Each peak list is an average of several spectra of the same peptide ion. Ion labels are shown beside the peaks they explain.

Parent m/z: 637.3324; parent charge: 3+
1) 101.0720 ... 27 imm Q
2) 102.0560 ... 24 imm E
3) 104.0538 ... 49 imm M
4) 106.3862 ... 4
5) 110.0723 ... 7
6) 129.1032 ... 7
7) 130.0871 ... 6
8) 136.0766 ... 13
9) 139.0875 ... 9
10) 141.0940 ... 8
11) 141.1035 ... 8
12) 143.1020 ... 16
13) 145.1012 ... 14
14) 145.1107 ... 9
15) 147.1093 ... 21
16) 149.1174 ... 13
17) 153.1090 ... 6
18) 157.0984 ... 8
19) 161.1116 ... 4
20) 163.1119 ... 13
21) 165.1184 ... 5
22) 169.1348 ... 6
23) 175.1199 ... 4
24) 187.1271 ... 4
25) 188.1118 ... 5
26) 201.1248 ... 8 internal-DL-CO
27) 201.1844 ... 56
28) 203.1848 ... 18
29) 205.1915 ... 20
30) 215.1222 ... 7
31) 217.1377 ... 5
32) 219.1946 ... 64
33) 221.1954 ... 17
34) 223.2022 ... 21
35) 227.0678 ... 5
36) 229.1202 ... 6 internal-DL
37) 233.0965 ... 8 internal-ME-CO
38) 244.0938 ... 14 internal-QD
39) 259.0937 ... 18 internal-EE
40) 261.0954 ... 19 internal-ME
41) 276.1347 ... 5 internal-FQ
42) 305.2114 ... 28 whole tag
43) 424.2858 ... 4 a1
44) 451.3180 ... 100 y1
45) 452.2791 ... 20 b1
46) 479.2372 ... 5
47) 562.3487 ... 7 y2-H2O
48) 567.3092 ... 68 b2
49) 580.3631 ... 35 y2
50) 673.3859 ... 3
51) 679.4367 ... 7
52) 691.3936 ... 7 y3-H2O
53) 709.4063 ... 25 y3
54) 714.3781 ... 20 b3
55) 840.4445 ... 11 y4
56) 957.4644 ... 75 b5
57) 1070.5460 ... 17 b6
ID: (itraq8)-FDFQDLMEEK(itraq8)
Estimated confidence: 0.99
Close rivals: none
Modifications: an iTRAQ 8-plex tag on the N-terminus and an iTRAQ 8-plex tag on K10; Source protein: Probable ATP-dependent transporter SufC (sufC, P77499); Protein positions: 118-127; Residues the ladder does not order: Q4-D5

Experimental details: Sample species: Escherichia coli. Fragmentation type: HCD.